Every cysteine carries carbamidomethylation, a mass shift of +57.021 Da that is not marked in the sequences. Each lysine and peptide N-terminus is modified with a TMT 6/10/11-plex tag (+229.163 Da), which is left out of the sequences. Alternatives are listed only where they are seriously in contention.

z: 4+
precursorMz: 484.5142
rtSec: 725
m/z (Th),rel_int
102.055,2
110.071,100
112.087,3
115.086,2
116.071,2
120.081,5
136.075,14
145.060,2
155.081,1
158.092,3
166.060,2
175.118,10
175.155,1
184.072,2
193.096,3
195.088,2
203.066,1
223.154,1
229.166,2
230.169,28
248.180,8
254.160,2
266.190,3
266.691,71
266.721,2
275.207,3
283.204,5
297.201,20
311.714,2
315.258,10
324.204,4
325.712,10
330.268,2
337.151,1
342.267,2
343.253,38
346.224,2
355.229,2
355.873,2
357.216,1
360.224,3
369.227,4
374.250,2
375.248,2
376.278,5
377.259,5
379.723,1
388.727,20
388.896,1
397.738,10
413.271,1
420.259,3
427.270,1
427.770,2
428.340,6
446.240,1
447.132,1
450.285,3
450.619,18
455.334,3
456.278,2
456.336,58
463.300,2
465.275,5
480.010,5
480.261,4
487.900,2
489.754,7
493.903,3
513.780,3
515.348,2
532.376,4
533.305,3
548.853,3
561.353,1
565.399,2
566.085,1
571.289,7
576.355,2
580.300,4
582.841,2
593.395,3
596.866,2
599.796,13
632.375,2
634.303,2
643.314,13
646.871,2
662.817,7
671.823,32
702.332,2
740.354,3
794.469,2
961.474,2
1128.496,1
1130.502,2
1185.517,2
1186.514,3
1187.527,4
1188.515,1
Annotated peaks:
175.118 y1 +R
532.376 y2 +K
266.691 y2²⁺
324.204 y3²⁺ +D
388.727 y4²⁺ +E
446.240 y5²⁺ +D
489.754 y6²⁺ +S
571.289 y7²⁺ +Y
599.796 y8²⁺ +G
643.314 y9²⁺ +S
671.823 y10²⁺ +G
740.354 y11²⁺ +H
493.903 y11³⁺
343.253 b1 +I
456.336 b2 +I
593.395 b3 +H
297.201 b3²⁺
325.712 b4²⁺ +G
369.227 b5²⁺ +S
794.469 b6 +G
397.738 b6²⁺
580.300 b9²⁺ +YSD
702.332 b11²⁺ +ED
158.092 y1-NH3
515.348 y2-NH3
379.723 y4-H2O²⁺
961.474 y6-NH3
634.303 y9-H2O²⁺
662.817 y10-H2O²⁺
360.224 b5-H2O²⁺
513.780 b8-H2O²⁺
315.258 a1
428.340 a2
565.399 a3
480.010 prec-H2O⁴⁺
480.261 prec-NH3⁴⁺
145.060 int. GS
195.088 int. HG
203.066 int. SD
447.132 int. SDED
102.055 imm E
110.071 imm H
112.087 imm R-NH3
136.075 imm Y
230.169 cleaved tag
Peptide call: IIHGSGYSDEDKR - 99%
Modifications: only the fixed ones
Elemental formula: C78[13C]8H137N21[15N]2O27
Calculated monoisotopic mass: 1934.0263 Da
Precursor error: +0.7 ppm
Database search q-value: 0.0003
Protein match: Guanine nucleotide-binding protein subunit alpha (GNAQ, Q5F3B5)
Organism: Gallus gallus
Measured neutral mass: 1934.028 Da
Residues whose order the peaks leave open: none

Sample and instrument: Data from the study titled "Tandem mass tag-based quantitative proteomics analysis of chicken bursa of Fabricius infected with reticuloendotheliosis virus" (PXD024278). The biological source of the sample is Gallus gallus. The study examines how reticuloendotheliosis virus infection changes the proteome of the chicken bursa of Fabricius over time. Uninfected control chickens were compared with chickens 7, 14, 21 and 28 days after intraperitoneal infection, three chickens per group, using TMT labelling with all groups pooled in each multiplexed set. Sample conditions: strain: specific-pathogen-free chicken; material: bursa of Fabricius; fraction: 8. The digesting enzyme was trypsin. The measurements used Q Exactive Plus as the mass spectrometer and HCD for fragmentation.